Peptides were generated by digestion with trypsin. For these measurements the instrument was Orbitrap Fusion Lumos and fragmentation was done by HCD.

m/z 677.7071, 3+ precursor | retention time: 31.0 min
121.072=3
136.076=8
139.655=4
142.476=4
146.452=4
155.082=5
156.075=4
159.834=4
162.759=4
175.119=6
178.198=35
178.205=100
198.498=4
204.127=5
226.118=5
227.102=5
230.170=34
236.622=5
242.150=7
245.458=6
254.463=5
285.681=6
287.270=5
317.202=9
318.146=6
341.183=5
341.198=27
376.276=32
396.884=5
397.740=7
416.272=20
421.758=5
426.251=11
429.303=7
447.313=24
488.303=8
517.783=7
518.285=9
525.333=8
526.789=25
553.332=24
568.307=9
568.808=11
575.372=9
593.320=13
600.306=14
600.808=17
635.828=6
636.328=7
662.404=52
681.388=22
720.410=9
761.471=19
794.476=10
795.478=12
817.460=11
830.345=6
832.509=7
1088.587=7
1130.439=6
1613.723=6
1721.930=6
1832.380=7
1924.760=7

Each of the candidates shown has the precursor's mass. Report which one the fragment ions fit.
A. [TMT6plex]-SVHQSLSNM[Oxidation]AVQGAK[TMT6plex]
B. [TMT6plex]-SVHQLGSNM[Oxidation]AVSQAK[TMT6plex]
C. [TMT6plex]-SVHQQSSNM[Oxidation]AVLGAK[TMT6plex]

Best fit: B
Ion matches (b and y): 7 for A, 17 for B and 7 for C.

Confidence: 99%
Annotation: 230.170 is intact tag | 242.150 is internal-QL | 317.202 is b1 | 318.146 is internal-M[Oxidation]AV | 341.198 is b4^2 | 376.276 is y1 | 397.740 is b5^2 | 416.272 is b2 | 426.251 is b6^2 | 429.303 is y2-H2O | 447.313 is y2 | 517.783 is b8-H2O^2 | 525.333 is a3 | 526.789 is b8^2 | 553.332 is b3 | 575.372 is y3 | 600.306 is b9^2 | 600.808 is b9^2 isotope | 635.828 is b10^2 | 636.328 is b10^2 isotope | 662.404 is y4 | 681.388 is b4 | 761.471 is y5 | 794.476 is b5 | 832.509 is y6